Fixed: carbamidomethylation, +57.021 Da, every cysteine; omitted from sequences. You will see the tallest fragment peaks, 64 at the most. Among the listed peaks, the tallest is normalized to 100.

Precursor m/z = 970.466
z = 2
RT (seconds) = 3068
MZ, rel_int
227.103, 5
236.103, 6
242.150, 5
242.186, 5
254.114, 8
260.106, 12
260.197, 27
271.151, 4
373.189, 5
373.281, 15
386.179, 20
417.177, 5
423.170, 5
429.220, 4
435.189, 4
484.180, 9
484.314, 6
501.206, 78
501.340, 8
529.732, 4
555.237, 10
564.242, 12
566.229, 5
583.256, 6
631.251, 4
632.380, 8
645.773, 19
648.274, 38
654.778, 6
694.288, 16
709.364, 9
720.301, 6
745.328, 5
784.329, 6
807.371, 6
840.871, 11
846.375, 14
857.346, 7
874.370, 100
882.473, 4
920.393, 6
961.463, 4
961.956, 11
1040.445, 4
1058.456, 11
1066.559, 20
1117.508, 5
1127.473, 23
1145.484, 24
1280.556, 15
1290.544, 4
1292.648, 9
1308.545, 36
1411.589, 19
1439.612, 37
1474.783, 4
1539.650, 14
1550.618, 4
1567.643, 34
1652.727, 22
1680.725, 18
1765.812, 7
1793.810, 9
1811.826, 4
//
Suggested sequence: RNDDFPEPSSYMQLLK, firm, 99%
Modifications: none | Formula: C85H130N22O28S | Monoisotopic mass: 1938.9146 Da | Share of listed intensity explained: 83% | Cleavages seen: 13 of 15 | Precursor neutral mass: 1938.917 Da
Peak identities: b7 at 874.370, b4 at 501.206, b5 at 648.274, b11 at 1308.545, b13 at 1567.643, y2 at 260.197, b10 at 1145.484, b10-H2O at 1127.473, b3 at 386.179, y9 at 1066.559, b11-H2O^2 at 645.773, b14 at 1680.725, int PSSYMQ at 694.288, y3 at 373.281, a11 at 1280.556, a7 at 846.375, a13 at 1539.650, int MQ at 260.106, b10-H2O^2 at 564.242, precursor-NH3^2 at 961.956, b9 at 1058.456, b14^2 at 840.871, b4-NH3 at 484.180, y11 at 1292.648, b15 at 1793.810, y4 at 501.340, y5 at 632.380, y15-H2O at 1765.812, b7-NH3 at 857.346, y4-NH3 at 484.314, b13^2 at 784.329, b11^2 at 654.778, b12^2 at 720.301, int QL at 242.150, int PE at 227.103, int PSSYM at 566.229, int MQL at 373.189, int YMQ at 423.170, b6 at 745.328, y2-H2O at 242.186, int PSSY at 435.189, precursor-H2O^2 at 961.463, b5-NH3 at 631.251, b9-H2O at 1040.445, b9^2 at 529.732, b2 at 271.151, b13-NH3 at 1550.618, y7 at 882.473, b11-H2O at 1290.544

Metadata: Organism: Arabidopsis thaliana. Conditions of this sample: material: whole seedlings; time: 11 days old. Peptides were generated by digestion with trypsin. Spectra from Orbitrap Fusion Lumos, fragmentation method HCD.